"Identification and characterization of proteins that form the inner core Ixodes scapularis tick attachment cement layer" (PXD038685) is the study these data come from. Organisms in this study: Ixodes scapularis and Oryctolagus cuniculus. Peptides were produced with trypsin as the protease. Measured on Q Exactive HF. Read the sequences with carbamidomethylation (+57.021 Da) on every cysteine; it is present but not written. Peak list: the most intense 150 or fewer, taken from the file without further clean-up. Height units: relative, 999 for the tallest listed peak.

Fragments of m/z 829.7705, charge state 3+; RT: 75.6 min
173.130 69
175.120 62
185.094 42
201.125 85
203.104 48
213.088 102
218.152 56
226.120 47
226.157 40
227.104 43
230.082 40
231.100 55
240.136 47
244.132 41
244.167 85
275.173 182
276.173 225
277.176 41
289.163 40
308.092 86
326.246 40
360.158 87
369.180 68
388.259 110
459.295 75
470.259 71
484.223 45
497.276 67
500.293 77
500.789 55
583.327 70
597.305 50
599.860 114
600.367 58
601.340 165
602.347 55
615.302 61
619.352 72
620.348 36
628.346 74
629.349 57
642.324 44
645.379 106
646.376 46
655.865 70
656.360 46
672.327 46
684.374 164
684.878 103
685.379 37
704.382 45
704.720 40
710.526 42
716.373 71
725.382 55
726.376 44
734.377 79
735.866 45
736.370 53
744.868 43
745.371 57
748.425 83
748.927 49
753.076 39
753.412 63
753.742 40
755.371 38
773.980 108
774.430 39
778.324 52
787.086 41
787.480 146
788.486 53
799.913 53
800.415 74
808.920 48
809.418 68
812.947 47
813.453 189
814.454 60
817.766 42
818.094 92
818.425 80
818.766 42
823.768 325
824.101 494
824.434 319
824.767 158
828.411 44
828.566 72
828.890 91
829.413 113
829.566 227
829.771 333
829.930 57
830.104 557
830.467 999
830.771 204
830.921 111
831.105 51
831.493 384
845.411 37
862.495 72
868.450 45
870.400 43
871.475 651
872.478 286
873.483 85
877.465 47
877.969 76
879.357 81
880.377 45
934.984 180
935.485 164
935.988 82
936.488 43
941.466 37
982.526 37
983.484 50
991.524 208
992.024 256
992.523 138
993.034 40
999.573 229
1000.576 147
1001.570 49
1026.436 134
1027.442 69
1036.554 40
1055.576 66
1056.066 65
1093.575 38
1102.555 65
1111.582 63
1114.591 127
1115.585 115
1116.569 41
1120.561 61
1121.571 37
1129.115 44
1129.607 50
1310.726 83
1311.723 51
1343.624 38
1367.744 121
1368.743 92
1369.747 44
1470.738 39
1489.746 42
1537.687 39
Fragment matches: y2+ +AK 218.15, y3+ +G 275.17, y4+ +L 388.26, y5+ +A 459.30, y6+ +W 645.38, y7+ +E 774.43, y8+ +P 871.48, y9+ +K 999.57, y9++ 500.29, y10+ +D 1114.59, y12+ +PV 1310.73, y12++ 655.87, y13+ +G 1367.74, y13++ 684.37, y14++ +K 748.43, y15++ +E 812.95, y16++ +E 877.47, y17++ +D 934.98, y18++ +L 991.52, y19++ +K 1055.58, y20++ +F 1129.12, y20+++ 753.08, b2+ +ET 231.10, b5+ +FKL 619.35, b6+ +D 734.38, b9+ +EEK 1120.56, b13++ 744.87, b14++ +K 808.92, y2-NH3+ 201.13, y6-NH3+ 628.35, y16-H2O++ 868.45, b2-H2O+ 213.09, b3-H2O+ 360.16, b5-H2O+ 601.34, b6-H2O+ 716.37, b7-H2O+ 845.41, b9-H2O+ 1102.56, b13-H2O+ 1470.74, b13-H2O++ 735.87, b14-H2O++ 799.91, b14-NH3++ 800.42, a2+ 203.10, p-H2O+++ 823.77, p+++ 829.77, internal KP 226.16, internal PE 227.10, internal DK 244.13, internal FK 276.17, internal GPVD 369.18, internal PEWA 484.22, internal PEWAL 597.31, internal FK 13C 277.18, y9++ 13C 500.79, b5-H2O+ 13C 602.35, y6-NH3+ 13C 629.35, y13++ 13C 684.88, y13++ 13C2 685.38, b13-H2O++ 13C 736.37, b13++ 13C 745.37, y14++ 13C 748.93, y20+++ 13C 753.41, y20+++ 13C2 753.74, b14++ 13C 809.42, p-H2O+++ 13C 824.10, p-H2O+++ 13C2 824.43, p-H2O+++ 13C3 824.77, p+++ 13C 830.10, y8+ 13C 872.48, y8+ 13C2 873.48, y16++ 13C 877.97, y17++ 13C 935.49, y17++ 13C2 935.99, y17++ 13C3 936.49, y18++ 13C 992.02, y18++ 13C2 992.52, y18++ 13C3 993.03, y9+ 13C 1000.58, y10+ 13C 1115.59, b9+ 13C 1121.57, y20++ 13C 1129.61, y12+ 13C 1311.72, y13+ 13C 1368.74, y13+ 13C2 1369.75
Hits:
1. ETFKLDEEKGPVDKPEWALGAK 0.99
Modified residues: none | Elemental formula: C113H175N27O36 | Precursor mass error: +8.2 ppm | Bonds covered: 18 of 21 | Protein: Troponin I (IscW_ISCW023443, B7QKT0) | Location: 166-187 | Species: Ixodes scapularis | Observed mass: 2486.290 Da | Order not shown by the fragments: E1-T2, P11-V12, A21-K22